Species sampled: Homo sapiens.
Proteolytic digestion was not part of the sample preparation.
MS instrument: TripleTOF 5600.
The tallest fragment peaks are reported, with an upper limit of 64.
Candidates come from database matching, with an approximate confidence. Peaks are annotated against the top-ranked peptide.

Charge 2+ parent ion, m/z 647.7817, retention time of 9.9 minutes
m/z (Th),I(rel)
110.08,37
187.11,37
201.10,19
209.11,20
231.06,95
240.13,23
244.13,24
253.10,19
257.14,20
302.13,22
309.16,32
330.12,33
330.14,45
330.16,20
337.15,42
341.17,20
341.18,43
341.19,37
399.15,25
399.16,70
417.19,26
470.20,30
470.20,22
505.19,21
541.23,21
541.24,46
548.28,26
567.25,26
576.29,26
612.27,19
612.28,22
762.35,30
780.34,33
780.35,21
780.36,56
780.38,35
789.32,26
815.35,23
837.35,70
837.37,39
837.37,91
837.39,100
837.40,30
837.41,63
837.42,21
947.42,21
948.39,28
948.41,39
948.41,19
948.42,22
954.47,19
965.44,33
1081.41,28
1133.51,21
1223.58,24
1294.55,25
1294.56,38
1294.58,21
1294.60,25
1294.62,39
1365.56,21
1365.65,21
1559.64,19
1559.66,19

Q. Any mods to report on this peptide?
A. No, nothing to report.

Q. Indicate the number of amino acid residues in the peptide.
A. Number of residues: 14.

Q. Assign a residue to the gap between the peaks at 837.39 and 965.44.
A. Peak-to-peak difference 128.05; matches glutamine (Q), residue mass 128.06.

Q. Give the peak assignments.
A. 399.16 = y4, 470.20 = y5, 541.24 = y6, 612.28 = y7, 780.36 = y9, 837.39 = y10, 965.44 = y11, 231.06 = b2, 330.14 = b3, 612.27 = b6, 762.35 = y9-18, 947.42 = y11-18, 948.41 = y11-17, 302.13 = a3, 1294.58 = precursor, 240.13 = int. PAA

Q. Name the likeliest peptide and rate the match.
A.
* DDVQGPAAAAHDAG (confident)

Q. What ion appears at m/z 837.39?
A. m/z 837.39 is assigned as y10, that is, the last 10 residues (GPAAAAHDAG), charge 1+.

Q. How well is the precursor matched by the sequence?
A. m/z (calc) = 647.7866; error = -7.5 ppm.